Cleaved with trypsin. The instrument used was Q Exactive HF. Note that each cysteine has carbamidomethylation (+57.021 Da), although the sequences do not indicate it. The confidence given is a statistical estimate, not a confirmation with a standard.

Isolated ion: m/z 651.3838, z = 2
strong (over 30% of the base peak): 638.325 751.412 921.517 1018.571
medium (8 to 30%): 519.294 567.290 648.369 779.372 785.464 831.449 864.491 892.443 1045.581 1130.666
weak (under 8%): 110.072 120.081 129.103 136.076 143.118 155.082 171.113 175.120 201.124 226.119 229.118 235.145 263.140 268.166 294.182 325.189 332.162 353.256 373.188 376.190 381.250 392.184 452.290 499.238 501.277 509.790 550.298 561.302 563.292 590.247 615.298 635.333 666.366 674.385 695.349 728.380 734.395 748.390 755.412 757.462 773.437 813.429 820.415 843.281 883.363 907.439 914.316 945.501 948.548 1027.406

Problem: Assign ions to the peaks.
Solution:
1018.571: y_10
638.325: y_6
751.412: y_7
921.517: y_9
567.290: y_5
864.491: y_8
268.166: int LPG
509.790: y_10^2
136.076: immonium Y
175.120: y_1
381.250: b_4
353.256: a_4
155.082: int PG
171.113: b_2
143.118: a_2
452.290: int PGLLA
501.277: y_10-17^2

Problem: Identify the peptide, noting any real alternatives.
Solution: GLLPGLLAGAYTR
ID confidence: very strong

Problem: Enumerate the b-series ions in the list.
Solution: b2 and b4.